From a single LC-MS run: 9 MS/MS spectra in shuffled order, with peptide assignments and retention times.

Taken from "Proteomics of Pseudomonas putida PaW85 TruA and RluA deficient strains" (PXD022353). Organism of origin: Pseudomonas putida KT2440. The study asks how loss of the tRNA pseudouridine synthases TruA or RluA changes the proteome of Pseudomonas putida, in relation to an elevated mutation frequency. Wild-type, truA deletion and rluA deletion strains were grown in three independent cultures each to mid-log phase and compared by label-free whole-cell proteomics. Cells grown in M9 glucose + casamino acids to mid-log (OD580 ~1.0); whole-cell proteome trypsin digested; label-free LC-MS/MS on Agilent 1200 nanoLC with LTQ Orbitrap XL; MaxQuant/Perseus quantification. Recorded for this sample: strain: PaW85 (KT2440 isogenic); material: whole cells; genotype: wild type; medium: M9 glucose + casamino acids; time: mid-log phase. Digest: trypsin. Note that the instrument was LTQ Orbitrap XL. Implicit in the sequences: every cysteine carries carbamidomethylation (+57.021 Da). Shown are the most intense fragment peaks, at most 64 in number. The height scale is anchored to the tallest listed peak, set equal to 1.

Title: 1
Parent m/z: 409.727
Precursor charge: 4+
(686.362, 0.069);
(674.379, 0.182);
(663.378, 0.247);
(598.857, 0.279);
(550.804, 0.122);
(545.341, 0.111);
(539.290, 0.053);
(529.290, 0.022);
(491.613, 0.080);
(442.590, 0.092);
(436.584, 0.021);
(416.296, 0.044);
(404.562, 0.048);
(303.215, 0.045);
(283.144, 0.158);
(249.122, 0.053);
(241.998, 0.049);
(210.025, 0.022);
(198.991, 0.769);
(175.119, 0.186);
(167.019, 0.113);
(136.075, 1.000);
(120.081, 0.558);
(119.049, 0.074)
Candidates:
#1 YFEGRPVIEELKR - 0.99
Fragment annotation:
ion	m/z
imm. F	120.081
imm. Y	136.075
y1+	175.119
a2+	283.144
y2+	303.215
y3+	416.296
y11+++	442.590
y12+++	491.613
y4+	545.341
y10++	598.857
y11++	663.378
y5+	674.379
tR = 112.2 min

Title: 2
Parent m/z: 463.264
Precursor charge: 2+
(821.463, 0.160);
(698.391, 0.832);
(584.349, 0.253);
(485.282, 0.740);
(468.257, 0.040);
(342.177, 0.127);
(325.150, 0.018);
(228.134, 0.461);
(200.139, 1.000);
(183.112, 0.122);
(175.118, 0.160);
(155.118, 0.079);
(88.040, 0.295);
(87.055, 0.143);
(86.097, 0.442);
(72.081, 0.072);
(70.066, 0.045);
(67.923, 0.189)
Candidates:
#1 NLNVPNVR - 0.99
Fragment annotation:
ion	m/z
imm. P	70.066
imm. V	72.081
imm. L/I	86.097
a1+	87.055
y1+	175.118
a2+	200.139
b2+	228.134
b3-NH3+	325.150
b3+	342.177
y4-NH3+	468.257
y4+	485.282
y5+	584.349
y6+	698.391
tR = 85.6 min

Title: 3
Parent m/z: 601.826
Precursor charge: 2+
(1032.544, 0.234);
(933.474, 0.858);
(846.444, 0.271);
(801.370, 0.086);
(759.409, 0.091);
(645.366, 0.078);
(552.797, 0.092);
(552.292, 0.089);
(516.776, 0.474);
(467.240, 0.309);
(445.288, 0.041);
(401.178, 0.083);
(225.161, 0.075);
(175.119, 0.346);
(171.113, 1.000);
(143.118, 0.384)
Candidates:
#1 VAVSSNAEAAKR - 0.99
Fragment annotation:
ion	m/z
a2+	143.118
b2+	171.113
y1+	175.119
y4+	445.288
y9++	467.240
y10++	516.776
y11++	552.292
y11++ iso1	552.797
y6+	645.366
y7+	759.409
y8+	846.444
y9+	933.474
y10+	1032.544
tR = 31.2 min

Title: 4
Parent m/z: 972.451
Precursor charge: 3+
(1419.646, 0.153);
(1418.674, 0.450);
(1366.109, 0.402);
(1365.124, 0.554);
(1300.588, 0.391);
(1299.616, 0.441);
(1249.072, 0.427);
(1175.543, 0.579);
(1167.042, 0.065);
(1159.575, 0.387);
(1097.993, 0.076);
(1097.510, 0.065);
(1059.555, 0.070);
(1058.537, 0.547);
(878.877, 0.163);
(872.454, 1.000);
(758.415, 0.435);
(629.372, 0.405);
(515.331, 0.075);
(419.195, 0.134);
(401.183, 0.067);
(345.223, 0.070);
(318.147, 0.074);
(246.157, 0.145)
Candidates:
#1 SVMTFGVSHHLDADGSDTWNENGLVAR - 0.99
Fragment annotation:
ion	m/z
y2+	246.157
b3+	318.147
y3+	345.223
b4-H2O+	401.183
b4+	419.195
y5+	515.331
y6+	629.372
y7+	758.415
y8+	872.454
b17++	878.877
y9+	1058.537
y20++	1097.510
y10+	1159.575
y22-NH3++	1167.042
y22++	1175.543
y23++	1249.072
y24++	1299.616
y25++	1365.124
y13+	1418.674
tR = 154.2 min

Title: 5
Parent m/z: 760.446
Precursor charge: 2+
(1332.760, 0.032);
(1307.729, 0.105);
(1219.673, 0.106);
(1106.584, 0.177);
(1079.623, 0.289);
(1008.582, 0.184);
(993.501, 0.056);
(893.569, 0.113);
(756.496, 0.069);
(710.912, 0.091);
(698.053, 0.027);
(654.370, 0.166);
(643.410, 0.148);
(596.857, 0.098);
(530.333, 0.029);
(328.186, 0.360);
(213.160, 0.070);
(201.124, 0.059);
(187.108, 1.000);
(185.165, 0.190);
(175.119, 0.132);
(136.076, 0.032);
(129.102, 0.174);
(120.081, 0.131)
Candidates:
#1 VLDIADHLLLIER - 0.99
Fragment annotation:
ion	m/z
y1+	175.119
a2+	185.165
b2+	213.160
b3+	328.186
y4+	530.333
y10++	596.857
y5+	643.410
y11++	654.370
y12++	710.912
y6+	756.496
y8+	1008.582
y9+	1079.623
y11+	1307.729
tR = 196.9 min

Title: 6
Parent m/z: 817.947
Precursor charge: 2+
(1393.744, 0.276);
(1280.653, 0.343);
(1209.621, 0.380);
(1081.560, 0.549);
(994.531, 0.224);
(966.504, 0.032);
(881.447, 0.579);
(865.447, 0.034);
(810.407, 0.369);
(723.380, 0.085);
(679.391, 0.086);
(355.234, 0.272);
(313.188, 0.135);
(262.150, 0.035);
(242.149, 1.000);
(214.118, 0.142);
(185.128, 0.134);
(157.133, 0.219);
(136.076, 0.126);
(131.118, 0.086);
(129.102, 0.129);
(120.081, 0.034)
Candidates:
#1 LQLAQSLASGAAYVSR - 0.99
Fragment annotation:
ion	m/z
imm. Y	136.076
LA-CO internal	157.133
LA internal	185.128
b2+	242.149
y2+	262.150
QLA internal	313.188
b3+	355.234
y7+	723.380
y8+	810.407
y9+	881.447
y10+	994.531
y11+	1081.560
y12+	1209.621
y13+	1280.653
y14+	1393.744
tR = 163.3 min

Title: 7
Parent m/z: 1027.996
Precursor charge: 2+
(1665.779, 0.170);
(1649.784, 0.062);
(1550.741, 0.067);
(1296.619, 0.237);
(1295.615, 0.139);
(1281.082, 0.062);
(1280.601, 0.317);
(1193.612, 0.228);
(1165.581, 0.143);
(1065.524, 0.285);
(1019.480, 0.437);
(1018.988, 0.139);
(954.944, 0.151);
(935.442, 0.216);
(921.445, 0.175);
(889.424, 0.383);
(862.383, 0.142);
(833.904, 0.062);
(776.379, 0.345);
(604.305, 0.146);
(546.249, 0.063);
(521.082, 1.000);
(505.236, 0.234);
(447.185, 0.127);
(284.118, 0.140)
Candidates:
#1 GKGFDLEDFRDQLQQMK - 0.90
Fragment annotation:
ion	m/z
b5+	505.236
b8+	862.383
b15++	889.424
y15++	935.442
b16++	954.944
p-H2O++	1018.988
p-NH3++	1019.480
b10+	1165.581
y9+	1193.612
b11+	1280.601
y12+	1550.741
b14+	1649.784
y13+	1665.779
tR = 180.0 min

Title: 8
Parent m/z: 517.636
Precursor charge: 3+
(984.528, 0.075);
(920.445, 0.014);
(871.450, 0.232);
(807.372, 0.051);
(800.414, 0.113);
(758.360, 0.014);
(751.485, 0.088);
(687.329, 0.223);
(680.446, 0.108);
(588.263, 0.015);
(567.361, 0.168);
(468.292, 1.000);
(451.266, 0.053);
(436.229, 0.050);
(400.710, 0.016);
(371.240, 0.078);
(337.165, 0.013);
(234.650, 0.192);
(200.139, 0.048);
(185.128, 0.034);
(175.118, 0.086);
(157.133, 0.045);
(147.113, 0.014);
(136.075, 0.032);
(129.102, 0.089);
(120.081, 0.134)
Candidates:
#1 ASGKDEVIALVPPVR - 0.99
Fragment annotation:
ion	m/z
IA-CO internal	157.133
y1+	175.118
IA internal	185.128
y4++	234.650
y3+	371.240
b8++	400.710
b9++	436.229
y4-NH3+	451.266
y4+	468.292
y5+	567.361
b6+	588.263
y6+	680.446
b7+	687.329
y7+	751.485
b8+	800.414
b9+	871.450
b10+	984.528
tR = 135.0 min

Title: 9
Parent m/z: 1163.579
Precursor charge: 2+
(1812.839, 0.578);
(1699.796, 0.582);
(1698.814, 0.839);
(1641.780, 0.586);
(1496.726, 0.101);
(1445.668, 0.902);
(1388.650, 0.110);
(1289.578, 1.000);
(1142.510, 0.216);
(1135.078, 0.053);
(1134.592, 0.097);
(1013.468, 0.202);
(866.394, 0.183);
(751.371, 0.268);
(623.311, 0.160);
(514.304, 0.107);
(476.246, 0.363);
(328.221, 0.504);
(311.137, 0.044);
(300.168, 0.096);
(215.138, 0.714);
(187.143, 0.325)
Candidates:
#1 TILWNGPVGVFEFDQFGNGTK - 0.99
Fragment annotation:
ion	m/z
a2+	187.143
b2+	215.138
LW internal	300.168
b3+	328.221
y5+	476.246
b4+	514.304
y6+	623.311
y7+	751.371
y8+	866.394
y9+	1013.468
y10+	1142.510
y11+	1289.578
y12+	1388.650
y13+	1445.668
y15+	1641.780
y16+	1698.814
y17+	1812.839
tR = 241.9 min